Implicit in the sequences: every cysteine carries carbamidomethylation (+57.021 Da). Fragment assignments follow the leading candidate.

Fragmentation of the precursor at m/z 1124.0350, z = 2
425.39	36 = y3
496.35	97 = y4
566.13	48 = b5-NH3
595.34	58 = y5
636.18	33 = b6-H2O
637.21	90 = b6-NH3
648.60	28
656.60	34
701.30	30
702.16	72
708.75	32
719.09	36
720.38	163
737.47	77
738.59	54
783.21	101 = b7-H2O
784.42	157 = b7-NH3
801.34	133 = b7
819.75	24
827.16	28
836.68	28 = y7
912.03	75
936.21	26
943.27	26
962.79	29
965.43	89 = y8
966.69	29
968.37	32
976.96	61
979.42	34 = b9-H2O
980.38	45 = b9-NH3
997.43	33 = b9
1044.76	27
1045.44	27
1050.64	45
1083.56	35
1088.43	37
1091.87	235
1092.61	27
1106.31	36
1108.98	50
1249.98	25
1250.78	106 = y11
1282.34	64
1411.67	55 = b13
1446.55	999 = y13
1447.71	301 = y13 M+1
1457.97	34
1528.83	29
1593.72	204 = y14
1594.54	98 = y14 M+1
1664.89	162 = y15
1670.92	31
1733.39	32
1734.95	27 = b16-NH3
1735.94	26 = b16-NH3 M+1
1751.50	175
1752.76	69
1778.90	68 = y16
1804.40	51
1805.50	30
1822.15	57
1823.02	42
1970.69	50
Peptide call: ASM(ox)YNAM(ox)PVEGVEQLVAFMK, near certain, 99%
PTMs: oxidation on M3 and oxidation on M7; Calculated monoisotopic mass: 2246.0421 Da; Intensity explained: 59%; Source protein: Phosphoserine aminotransferase (serC, A0A136WHW9); Protein positions: 335-354; Protein's organism: Anaerotignum neopropionicum; Neutral mass: 2246.055 Da; Stretches of unproven order: A1-Y4, P8-V9, E10-V12, Q14-L15, F18-K20

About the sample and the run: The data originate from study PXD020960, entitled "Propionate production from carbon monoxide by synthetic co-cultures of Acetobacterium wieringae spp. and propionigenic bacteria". The study covers Acetobacterium wieringae and Anaerotignum neopropionicum DSM 3847. Sample details: strain: Acetobacterium wieringae strain JM + Anaerotignum neopropionicum DSM 3847; material: cell pellet; treatment: carbon monoxide with 20 mM acetate; medium: basal medium with 1 mM formate, 0.1 g/L yeast extract, 20 mM acetate, CO/N2/CO2 (50:30:20) headspace; time: day 15; extract: SDS lysate, in-gel trypsin digest; fraction: gel slice 2. Proteolysis: trypsin. Spectra were acquired by CID fragmentation; the instrument was LTQ Orbitrap. Fragment tolerance: 0.5 m/z.